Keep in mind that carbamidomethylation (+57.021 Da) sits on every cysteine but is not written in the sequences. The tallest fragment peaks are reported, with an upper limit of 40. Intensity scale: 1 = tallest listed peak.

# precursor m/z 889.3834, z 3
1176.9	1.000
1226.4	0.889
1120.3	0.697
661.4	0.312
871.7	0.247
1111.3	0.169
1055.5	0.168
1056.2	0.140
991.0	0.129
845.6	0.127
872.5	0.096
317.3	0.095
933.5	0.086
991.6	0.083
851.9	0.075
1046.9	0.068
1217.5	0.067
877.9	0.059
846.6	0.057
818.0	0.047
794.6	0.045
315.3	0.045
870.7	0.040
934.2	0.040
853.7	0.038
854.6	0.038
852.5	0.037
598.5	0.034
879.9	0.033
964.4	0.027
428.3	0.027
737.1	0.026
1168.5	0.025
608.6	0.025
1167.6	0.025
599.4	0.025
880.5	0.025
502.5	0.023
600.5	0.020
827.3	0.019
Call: SQVIEEDYDDEQNTSAQHVESDK
ID confidence: probable, 90%
Mods: none
Formula: C108H164N30O49
Theoretical neutral mass: 2665.1263 Da
Precursor error: +0.8 ppm
Matched intensity: 73%
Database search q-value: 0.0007
Protein: Cohesin subunit SCC3 (IRR1, P40541)
Residues: 14-36
Species: Saccharomyces cerevisiae
Measured neutral mass: 2665.128 Da
Stretches of unproven order: S1-Q2, E11-Q12, N13-K23
Ions assigned: 315.3 b_3+; 428.3 b_4+; 608.6 y_11++; 661.4 y_17+++; 737.1 y_13++; 794.6 y_14++; 818.0 y_21+++; 851.9 y_15++; 933.5 y_16++; 964.4 b_8+; 991.0 y_17++; 1055.5 y_18++; 1111.3 y_19-H2O++ or y_19-NH3++; 1120.3 y_19++; 1167.6 y_20-H2O++; 1176.9 y_20++; 1226.4 y_21++

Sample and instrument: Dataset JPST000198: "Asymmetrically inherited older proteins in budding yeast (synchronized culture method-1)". Taxonomy: Saccharomyces cerevisiae. Conditions of this sample: material: mother cells; treatment: alpha-factor synchronization; time: one cell cycle after G1 release; fraction: fraction 1. Cleavage enzyme: trypsin. These spectra were measured on LTQ Orbitrap. Expect fragment mass errors of up to 0.5 m/z.